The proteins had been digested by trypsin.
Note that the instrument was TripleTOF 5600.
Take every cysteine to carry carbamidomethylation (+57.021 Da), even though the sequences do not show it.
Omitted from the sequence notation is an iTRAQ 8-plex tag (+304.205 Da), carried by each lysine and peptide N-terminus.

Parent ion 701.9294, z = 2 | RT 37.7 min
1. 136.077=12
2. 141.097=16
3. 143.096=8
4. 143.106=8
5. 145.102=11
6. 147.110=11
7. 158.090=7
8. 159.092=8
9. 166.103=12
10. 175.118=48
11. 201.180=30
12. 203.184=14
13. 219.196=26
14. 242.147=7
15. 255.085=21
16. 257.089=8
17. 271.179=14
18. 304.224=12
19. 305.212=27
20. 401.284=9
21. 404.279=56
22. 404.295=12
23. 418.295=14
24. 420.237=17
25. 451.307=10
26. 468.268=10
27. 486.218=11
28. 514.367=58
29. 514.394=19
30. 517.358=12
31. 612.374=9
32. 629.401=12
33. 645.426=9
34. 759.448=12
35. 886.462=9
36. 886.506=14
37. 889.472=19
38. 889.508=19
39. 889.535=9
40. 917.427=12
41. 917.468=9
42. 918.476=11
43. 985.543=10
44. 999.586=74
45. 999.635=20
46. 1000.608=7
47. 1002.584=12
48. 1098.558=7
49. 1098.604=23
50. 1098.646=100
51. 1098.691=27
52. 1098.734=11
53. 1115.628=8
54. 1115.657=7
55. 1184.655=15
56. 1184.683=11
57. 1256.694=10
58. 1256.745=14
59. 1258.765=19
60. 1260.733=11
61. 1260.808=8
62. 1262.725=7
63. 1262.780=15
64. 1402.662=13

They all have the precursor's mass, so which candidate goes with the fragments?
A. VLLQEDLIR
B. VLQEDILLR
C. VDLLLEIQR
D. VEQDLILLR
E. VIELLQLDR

VLQEDILLR (B). b and y ions matched: 8 for A, 12 for B, 3 for C, 8 for D and 5 for E.

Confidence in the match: confident, 99%
Peak annotations: 158.090: y1-NH3 | 175.118: y1 | 271.179: y2-NH3 | 305.212: intact tag | 401.284: y3 | 404.279: b1 | 486.218: int. LQED | 514.367: y4 | 517.358: b2 | 612.374: y5-NH3 | 629.401: y5 | 645.426: b3 | 886.506: y7 | 889.508: b5 | 985.543: b6-NH3 | 999.586: y8 | 1002.584: b6 | 1098.646: b7-NH3 | 1115.657: b7